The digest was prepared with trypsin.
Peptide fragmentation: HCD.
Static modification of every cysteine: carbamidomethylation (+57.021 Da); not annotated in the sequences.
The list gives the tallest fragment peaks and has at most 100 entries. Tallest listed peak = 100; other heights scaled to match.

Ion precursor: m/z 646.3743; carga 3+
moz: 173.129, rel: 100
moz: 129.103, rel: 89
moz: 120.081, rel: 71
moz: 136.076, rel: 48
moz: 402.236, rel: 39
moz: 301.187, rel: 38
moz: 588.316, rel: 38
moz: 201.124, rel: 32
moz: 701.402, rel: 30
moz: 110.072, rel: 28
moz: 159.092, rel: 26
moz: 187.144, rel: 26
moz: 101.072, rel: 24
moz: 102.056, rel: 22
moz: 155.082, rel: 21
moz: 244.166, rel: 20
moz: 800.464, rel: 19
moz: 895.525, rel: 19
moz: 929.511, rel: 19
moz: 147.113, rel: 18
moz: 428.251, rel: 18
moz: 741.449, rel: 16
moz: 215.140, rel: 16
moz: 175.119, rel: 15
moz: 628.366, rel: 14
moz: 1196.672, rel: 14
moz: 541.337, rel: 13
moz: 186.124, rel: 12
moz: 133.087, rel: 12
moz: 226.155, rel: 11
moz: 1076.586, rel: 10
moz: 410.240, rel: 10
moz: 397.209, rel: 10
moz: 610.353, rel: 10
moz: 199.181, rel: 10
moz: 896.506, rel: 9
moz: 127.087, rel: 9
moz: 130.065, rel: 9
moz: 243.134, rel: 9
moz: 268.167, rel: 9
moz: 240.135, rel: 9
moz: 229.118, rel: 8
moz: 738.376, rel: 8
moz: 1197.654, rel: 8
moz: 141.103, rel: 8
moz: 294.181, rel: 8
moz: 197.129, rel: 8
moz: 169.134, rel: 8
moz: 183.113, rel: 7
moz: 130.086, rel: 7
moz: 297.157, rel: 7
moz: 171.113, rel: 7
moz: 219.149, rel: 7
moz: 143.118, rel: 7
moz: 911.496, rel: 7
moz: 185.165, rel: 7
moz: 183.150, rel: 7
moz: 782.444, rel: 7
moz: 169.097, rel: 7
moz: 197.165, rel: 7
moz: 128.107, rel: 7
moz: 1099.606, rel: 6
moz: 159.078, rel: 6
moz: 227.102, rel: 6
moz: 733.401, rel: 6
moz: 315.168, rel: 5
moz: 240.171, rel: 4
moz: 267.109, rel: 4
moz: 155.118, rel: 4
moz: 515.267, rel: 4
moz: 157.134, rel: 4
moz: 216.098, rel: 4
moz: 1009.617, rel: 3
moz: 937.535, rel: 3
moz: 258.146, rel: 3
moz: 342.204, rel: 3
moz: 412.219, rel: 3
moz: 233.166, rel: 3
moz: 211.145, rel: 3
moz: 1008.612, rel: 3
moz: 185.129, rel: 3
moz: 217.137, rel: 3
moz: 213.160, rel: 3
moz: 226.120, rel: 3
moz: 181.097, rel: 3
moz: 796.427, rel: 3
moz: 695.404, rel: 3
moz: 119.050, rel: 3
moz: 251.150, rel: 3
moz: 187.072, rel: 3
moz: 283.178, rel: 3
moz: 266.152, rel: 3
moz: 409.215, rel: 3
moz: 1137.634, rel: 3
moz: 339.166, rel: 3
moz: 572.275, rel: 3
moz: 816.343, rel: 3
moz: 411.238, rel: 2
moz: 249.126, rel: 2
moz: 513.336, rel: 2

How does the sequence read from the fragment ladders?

The precursor m/z of 646.3743 at charge 3+ translates to a neutral mass of 1936.101 Da.

y series read C-terminus first; origin at water plus a proton (19.018):
y1 147.113: +128.095 = K
y2 244.166: +97.053 = P
y3 301.187: +57.021 = G
y4 402.236: +101.049 = T
y5 588.316: +186.080 = W
y6 701.402: +113.086 = L/I
y7 800.464: +99.062 = V
y8 929.511: +129.047 = E
y10 1099.606: +170.095 = perhaps A + V, or G + L/I (order unknown)
y11 1196.672: +97.066 = P
From the final y ion to the whole peptide (MH+): 740.44 = an unresolved gap

b series, N-terminal residue first, counted from a proton (1.007):
b2 201.124: +200.117 = perhaps L/I + S, or T + V (order unknown)
b3 258.146: +57.022 = G
b? 628.366: +370.220 = an unresolved gap
b? 741.449: +113.083 = L/I
b? 895.525: +154.076 = perhaps G + P (order unknown)
b? 1008.612: +113.087 = L/I

From b 895.525, y 1099.606 and the neutral mass: 57.02 = G

Combined: [200.117 Da]G[370.220 Da]LPGLEVLWTGPK. These steps give only the mass of each gap. Any L could be I.

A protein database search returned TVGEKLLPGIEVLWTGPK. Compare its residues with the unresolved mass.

200.117: TV, 200.116 by calculation
370.220: EKL, 370.222 by calculation
Total: 1936.103 Da calculated, 1936.101 Da from the precursor.

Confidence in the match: almost certain, 99%
Marked peaks: 102.056 E immonium, 127.087 internal PG-CO, 129.103 y1-H2O, 130.086 y1-NH3, 143.118 internal GI-CO, 147.113 y1, 155.082 internal PG, 159.078 internal TG, 159.092 W immonium, 171.113 internal GI, 173.129 a2, 183.113 b2-H2O, 183.150 internal LP-CO, 185.165 internal VL-CO, 187.072 internal GE, 201.124 b2, 211.145 internal LP, 213.160 internal VL, 215.140 internal IE-CO, 226.155 y2-H2O, 229.118 internal EV, 240.135 b3-H2O, 243.134 internal IE, 244.166 y2, 258.146 b3, 268.167 internal LPG, 283.178 y3-H2O, 297.157 internal GEK-H2O, 301.187 y3, 315.168 internal GEK, 342.204 internal IEV, 397.209 internal PGIE, 402.236 y4, 411.238 b8-NH3^2+, 428.251 internal GEKL, 588.316 y5, 610.353 b6-H2O, 628.366 b6, 701.402 y6, 741.449 b7, 800.464 y7, 895.525 b9, 911.496 y8-H2O, 929.511 y8, 1008.612 b10, 1009.617 b10 iso1, 1099.606 y10, 1196.672 y11